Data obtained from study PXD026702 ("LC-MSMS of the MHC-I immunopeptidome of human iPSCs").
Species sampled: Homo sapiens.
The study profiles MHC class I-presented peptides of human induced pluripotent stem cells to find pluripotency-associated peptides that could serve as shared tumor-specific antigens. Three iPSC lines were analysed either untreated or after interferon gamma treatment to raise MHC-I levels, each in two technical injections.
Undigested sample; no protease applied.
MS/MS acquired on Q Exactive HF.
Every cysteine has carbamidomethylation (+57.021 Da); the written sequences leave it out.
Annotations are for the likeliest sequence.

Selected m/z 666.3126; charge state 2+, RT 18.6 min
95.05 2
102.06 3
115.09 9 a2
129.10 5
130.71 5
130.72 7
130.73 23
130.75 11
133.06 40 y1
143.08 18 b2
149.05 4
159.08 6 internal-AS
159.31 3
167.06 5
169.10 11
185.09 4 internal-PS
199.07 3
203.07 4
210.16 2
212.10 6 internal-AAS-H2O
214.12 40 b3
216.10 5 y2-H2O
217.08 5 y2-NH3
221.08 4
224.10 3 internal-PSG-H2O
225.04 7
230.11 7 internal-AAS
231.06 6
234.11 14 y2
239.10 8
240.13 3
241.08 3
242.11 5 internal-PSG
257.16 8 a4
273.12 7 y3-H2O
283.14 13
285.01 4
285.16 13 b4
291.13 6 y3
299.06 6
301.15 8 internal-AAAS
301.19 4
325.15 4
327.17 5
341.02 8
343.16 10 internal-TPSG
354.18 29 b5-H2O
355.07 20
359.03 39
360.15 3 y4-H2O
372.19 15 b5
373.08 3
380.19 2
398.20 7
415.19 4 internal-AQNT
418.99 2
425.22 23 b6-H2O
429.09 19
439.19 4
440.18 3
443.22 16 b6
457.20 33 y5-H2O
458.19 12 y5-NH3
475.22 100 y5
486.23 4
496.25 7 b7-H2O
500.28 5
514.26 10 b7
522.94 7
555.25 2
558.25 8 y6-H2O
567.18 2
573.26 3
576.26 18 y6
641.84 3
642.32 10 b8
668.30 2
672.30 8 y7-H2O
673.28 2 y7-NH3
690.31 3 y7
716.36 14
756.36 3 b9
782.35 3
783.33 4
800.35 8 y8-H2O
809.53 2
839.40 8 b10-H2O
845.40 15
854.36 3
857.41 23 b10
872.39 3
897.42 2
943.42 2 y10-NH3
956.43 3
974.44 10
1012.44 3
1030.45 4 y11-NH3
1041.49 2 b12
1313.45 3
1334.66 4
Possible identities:
1. AAAASAAQNTPSGTN (secure)
Modifications: none | Molecular formula: C52H86N18O23 | Calculated mass: 1330.6113 Da | Mass error: -0.5 ppm | Intensity explained: 61% | Cleavages seen: 12 of 14 | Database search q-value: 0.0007 | Taxon: Homo sapiens | Precursor neutral mass: 1330.611 Da